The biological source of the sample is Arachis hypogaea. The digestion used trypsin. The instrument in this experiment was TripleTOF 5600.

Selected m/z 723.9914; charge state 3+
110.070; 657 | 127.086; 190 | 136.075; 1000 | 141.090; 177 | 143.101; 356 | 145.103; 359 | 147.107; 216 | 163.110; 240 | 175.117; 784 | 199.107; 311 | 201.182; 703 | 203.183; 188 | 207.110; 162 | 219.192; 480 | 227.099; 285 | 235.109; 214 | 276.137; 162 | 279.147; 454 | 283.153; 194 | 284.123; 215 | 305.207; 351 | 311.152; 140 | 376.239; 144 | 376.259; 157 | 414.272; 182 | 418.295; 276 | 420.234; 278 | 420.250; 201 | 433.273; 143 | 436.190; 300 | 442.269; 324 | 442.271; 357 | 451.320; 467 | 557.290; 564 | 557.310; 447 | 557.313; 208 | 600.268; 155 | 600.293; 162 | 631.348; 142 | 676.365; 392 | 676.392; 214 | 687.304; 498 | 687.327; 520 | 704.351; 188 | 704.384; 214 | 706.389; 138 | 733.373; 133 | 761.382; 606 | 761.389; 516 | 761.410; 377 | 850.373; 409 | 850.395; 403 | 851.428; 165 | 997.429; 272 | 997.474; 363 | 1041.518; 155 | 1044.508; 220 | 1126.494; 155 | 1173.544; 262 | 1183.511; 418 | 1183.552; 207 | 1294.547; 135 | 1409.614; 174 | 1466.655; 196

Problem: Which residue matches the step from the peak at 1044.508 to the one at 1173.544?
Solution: The gap equals 129.036 and corresponds to glutamate (E), which has a residue mass of 129.043.

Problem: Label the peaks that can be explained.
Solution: 136.075 is imm Y, 175.117 is y1, 110.070 is imm H, 557.290 is b2, 761.389 is b4, 687.304 is y5, 1183.511 is y9, 850.373 is y6, 850.395 is b12-H2O 2+, 676.365 is a3, 442.271 is b1, 436.190 is y3-NH3, 997.429 is y7, 1173.544 is b8, 1044.508 is b7, 284.123 is GPE internal, 414.272 is a1, 1409.614 is y11, 600.268 is y4, 1126.494 is y8, 1294.547 is y10-H2O

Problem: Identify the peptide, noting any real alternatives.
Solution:
1) (itraq8)-HDFGPEGEFYSFYDR: 99%

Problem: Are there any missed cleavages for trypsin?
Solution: No site was missed.

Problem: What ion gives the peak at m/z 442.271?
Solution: Assignment for m/z 442.271: b1, i.e. the first residue (H), charge 1+.

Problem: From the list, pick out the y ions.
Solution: y1, y4, y5, y6, y7, y8, y9 and y11.